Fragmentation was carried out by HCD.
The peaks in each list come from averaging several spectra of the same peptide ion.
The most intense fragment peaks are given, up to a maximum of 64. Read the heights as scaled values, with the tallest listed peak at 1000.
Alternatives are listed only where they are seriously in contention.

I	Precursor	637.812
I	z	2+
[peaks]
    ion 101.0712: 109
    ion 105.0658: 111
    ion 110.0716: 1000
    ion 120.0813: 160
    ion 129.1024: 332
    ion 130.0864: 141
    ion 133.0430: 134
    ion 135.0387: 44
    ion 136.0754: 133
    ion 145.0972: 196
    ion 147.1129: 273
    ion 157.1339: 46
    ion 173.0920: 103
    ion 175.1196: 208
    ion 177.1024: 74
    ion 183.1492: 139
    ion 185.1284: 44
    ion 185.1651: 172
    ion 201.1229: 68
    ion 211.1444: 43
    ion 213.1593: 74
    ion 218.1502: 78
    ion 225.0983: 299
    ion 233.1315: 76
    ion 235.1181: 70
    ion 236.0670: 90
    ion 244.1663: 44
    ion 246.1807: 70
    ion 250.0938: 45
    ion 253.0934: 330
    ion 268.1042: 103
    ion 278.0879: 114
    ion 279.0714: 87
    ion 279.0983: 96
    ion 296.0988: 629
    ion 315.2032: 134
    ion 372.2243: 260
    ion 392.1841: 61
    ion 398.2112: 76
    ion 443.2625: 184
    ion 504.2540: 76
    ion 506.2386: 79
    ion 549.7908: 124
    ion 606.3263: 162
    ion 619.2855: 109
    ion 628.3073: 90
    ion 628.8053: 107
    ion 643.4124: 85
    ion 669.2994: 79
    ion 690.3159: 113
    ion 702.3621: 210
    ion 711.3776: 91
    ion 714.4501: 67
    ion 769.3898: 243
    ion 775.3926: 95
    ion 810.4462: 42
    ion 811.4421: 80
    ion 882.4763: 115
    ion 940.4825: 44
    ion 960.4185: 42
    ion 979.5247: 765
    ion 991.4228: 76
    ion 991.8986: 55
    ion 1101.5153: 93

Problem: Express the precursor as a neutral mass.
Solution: 1273.609 Da = 2 × (m/z − 1.00728).

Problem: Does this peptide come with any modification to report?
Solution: Yes, the peptide bears carbamylation on the N-terminus.

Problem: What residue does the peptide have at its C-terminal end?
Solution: Lysine (K)

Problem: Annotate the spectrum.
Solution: 110.0716 (imm(H)) | 129.1024 (y1-H2O) | 130.0864 (y1-NH3) | 136.0754 (imm(Y)) | 147.1129 (y1) | 183.1492 (internal PI-CO) | 201.1229 (y2-NH3) | 211.1444 (internal PI) | 218.1502 (y2) | 235.1181 (internal HP) | 268.1042 (a2) | 278.0879 (b2-H2O) | 296.0988 (b2) | 315.2032 (y3) | 372.2243 (y4) | 443.2625 (y5) | 506.2386 (b4) | 606.3263 (y6) | 628.8053 (precursor-H2O^2+) | 669.2994 (b5) | 769.3898 (y7) | 882.4763 (y8) | 960.4185 (b8) | 979.5247 (y9)

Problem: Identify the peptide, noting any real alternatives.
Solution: (carb)-DHPIYYAGPAK
Confidence: confident

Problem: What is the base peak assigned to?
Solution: The ion imm(H) accounts for m/z 110.0716: the immonium ion of histidine.

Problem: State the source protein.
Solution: Fumarate hydratase class I, aerobic (fumA, P0AC33), residues 416 to 426; the same sequence is also encoded elsewhere (other genes: 1).